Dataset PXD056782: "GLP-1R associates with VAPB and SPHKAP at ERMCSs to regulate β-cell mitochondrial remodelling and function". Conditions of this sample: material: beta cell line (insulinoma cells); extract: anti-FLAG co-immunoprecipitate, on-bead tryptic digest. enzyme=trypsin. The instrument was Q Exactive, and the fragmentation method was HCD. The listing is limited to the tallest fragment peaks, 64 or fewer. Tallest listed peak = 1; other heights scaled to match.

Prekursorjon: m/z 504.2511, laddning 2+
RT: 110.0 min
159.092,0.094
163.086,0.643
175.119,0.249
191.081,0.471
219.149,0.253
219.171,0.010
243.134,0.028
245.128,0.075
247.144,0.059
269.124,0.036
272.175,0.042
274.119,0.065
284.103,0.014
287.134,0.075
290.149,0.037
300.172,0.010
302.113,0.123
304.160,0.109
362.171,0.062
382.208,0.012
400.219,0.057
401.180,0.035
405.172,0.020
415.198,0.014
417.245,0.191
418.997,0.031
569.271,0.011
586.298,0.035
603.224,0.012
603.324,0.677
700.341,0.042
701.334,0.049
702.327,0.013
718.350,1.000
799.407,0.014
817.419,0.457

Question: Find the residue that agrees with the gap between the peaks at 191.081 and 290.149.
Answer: The step is 99.068; valine (V) has residue mass 99.068 and matches it.

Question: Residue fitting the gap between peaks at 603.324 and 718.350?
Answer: Taking the difference yields 115.026, in agreement with aspartate (D), residue mass 115.027.

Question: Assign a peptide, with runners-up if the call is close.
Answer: [Carbamyl]-FVDLSNNR - 85%

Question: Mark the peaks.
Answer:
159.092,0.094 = ?
163.086,0.643 = a1
175.119,0.249 = y1
191.081,0.471 = b1
219.149,0.253 = ?
219.171,0.010 = ?
243.134,0.028 = ?
245.128,0.075 = ?
247.144,0.059 = ?
269.124,0.036 = ?
272.175,0.042 = ?
274.119,0.065 = ?
284.103,0.014 = ?
287.134,0.075 = ?
290.149,0.037 = b2
300.172,0.010 = ?
302.113,0.123 = ?
304.160,0.109 = ?
362.171,0.062 = ?
382.208,0.012 = ?
400.219,0.057 = ?
401.180,0.035 = ?
405.172,0.020 = b3
415.198,0.014 = ?
417.245,0.191 = ?
418.997,0.031 = ?
569.271,0.011 = ?
586.298,0.035 = y5-NH3
603.224,0.012 = ?
603.324,0.677 = y5
700.341,0.042 = y6-H2O
701.334,0.049 = b6-H2O
702.327,0.013 = ?
718.350,1.000 = y6
799.407,0.014 = y7-H2O
817.419,0.457 = y7

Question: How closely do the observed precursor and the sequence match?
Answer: Calculated m/z: 504.2489; error: +4.4 ppm.

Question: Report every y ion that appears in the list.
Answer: y1, y5, y6 and y7.

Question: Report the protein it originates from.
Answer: Toll-like receptor 9 (Tlr9, A6I2Q1), residues 419 to 426; the same sequence is also encoded elsewhere (other genes: 1).